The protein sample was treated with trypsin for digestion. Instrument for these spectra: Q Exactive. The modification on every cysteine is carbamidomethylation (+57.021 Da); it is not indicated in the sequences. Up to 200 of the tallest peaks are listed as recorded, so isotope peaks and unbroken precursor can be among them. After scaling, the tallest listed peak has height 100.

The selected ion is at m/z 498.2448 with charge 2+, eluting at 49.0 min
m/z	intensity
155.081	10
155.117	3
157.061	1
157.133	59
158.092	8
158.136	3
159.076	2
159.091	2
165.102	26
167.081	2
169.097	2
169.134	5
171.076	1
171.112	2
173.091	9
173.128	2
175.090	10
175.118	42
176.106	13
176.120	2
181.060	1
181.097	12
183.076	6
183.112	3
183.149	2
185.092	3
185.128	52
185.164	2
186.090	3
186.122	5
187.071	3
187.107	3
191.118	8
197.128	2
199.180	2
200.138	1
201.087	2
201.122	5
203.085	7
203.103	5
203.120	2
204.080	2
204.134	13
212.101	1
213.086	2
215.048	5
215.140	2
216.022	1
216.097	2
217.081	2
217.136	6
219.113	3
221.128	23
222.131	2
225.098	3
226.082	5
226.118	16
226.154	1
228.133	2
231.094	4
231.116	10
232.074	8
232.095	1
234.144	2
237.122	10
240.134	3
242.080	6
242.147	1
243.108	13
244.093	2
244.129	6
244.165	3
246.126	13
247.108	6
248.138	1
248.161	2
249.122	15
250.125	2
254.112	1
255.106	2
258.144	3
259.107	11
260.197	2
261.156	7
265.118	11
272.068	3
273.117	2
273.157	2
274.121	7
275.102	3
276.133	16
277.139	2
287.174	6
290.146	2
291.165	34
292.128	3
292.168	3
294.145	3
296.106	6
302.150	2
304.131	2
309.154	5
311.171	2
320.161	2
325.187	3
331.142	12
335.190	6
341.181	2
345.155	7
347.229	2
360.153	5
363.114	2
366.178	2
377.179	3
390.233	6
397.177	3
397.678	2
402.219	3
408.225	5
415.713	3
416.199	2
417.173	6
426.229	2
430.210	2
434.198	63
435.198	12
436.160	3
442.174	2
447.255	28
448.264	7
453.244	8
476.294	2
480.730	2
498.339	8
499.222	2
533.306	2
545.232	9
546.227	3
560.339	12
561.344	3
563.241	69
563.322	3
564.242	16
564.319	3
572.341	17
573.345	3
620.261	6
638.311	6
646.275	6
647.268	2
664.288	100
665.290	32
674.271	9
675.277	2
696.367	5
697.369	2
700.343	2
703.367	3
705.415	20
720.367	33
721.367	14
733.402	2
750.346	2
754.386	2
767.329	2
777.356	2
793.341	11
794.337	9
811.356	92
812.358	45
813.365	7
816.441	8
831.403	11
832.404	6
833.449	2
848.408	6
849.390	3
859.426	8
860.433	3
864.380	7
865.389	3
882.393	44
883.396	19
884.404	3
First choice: LAFTEGSDR
Conf.: near certain, 99%
Could also be: n/a
Calculated monoisotopic mass: 994.4720 Da
Precursor error: +3.1 ppm
Intensity explained: 50%
Bonds covered: 8 of 8
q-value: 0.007
Residues whose order the peaks leave open: none
Annotated peaks:
- 175.118: y1
- 290.146: y2
- 377.179: y3
- 434.198: y4
- 563.241: y5
- 664.288: y6
- 811.356: y7
- 882.393: y8
- 185.128: b2
- 158.092: y1-17
- 273.117: y2-17
- 360.153: y3-17
- 417.173: y4-17
- 545.232: y5-18
- 646.275: y6-18
- 793.341: y7-18
- 397.177: y7-18^2
- 864.380: y8-18
- 157.133: a2
- 159.076: internal EG-28
- 187.071: internal EG
- 191.118: internal AF-28
- 219.113: internal AF
- 221.128: internal FT-28
- 249.122: internal FT
- 302.150: internal AFT-18
- 320.161: internal AFT
- 158.136: a2 isotope
- 176.120: y1 isotope
- 222.131: internal FT-28 isotope
- 250.125: internal FT isotope
- 397.678: y7-18^2 isotope
- 435.198: y4 isotope
- 564.242: y5 isotope
- 665.290: y6 isotope
- 812.358: y7 isotope
- 813.365: y7 2nd isotope
- 865.389: y8-18 isotope
- 883.396: y8 isotope
- 884.404: y8 2nd isotope